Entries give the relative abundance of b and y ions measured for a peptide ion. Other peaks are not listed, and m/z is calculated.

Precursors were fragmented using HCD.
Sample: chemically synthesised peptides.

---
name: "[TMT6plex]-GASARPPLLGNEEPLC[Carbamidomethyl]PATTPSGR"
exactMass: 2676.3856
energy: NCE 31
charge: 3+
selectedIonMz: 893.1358
moz: [1521.822,1414.663,1285.620,1252.144,1156.578,1131.591,1081.555,1081.067,1030.543,1003.504,946.499,866.483,809.941,786.410,761.415,696.893,672.399,632.372,618.321,578.793,546.840,517.273,473.724,416.225,336.703,287.192,175.119]
h: [12,8,16,8,72,12,8,8,12,16,56,36,16,60,100,36,8,8,8,12,8,8,8,16,8,4,16]
ann: ["b13","y13","y12","b23++","y11","b20++","y20++","b19++","b18++","y19++","b16++","b15++","b14++","y8","b13++","b12++","b5","b11++","y6","y11++","b9++","y5","y9++","y4","b5++","b1","y1"]

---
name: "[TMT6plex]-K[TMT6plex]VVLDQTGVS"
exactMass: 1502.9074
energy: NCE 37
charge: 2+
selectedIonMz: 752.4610
moz: [1299.804,1141.734,1013.676,898.649,785.565,699.940,686.497,650.405,621.895,587.428,571.371,507.342,205.118]
h: [1,2,8,3,6,2,6,25,14,10,29,100,2]
ann: ["b8","b6","b5","b4","b3","b9++","b2","b8++","b7++","b1","b6++","b5++","y2"]

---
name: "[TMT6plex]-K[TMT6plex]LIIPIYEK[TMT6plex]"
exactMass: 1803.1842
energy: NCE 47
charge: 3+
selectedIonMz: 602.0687
moz: [991.603,926.680,878.518,813.596,781.466,700.512,668.382,587.428,568.912,512.370,505.318,463.844,407.302,376.276,350.760,294.218]
h: [1,4,20,14,10,21,37,31,2,2,22,20,73,35,100,59]
ann: ["y6","b4","y5","b3","y4","b2","y3","b1","b6++","b5++","y2","b4++","b3++","y1","b2++","b1++"]